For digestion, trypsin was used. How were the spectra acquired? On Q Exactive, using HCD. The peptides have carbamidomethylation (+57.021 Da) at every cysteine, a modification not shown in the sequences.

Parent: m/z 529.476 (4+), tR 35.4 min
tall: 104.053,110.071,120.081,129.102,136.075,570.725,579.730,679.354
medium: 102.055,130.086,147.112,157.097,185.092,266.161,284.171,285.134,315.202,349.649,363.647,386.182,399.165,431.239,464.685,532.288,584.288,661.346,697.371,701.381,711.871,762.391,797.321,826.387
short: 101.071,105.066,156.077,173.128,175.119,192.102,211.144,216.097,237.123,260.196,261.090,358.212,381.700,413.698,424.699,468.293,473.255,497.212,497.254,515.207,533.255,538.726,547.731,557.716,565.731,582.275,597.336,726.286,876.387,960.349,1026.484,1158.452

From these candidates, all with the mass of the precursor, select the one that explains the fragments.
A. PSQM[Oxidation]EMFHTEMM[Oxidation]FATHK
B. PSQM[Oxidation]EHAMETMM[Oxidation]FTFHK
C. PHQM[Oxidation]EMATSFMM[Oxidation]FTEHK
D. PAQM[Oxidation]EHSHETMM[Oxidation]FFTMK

Choose B, PSQM[Oxidation]EHAMETMM[Oxidation]FTFHK.

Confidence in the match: very likely, 95%
Peaks accounted for: y1 = 147.112, y2 = 284.171, y3 = 431.239, y4 = 532.288, y5 = 679.354, y6 = 826.387, y6²⁺ = 413.698, b2 = 185.092, b6 = 726.286, b6²⁺ = 363.647, b7 = 797.321, b7²⁺ = 399.165, b8²⁺ = 464.685, b10 = 1158.452, b10²⁺ = 579.730, y1-H2O = 129.102, y1-NH3 = 130.086, y2-H2O = 266.161, y5-H2O = 661.346, y6-CH4SO = 762.391, y6-CH4SO²⁺ = 381.700, b10-H2O²⁺ = 570.725, a2 = 157.097, internal SQ = 216.097, internal ME = 261.090, internal FH = 285.134, internal TFH = 386.182, immonium Q = 101.071, immonium E = 102.055, immonium M = 104.053, immonium H = 110.071, immonium F = 120.081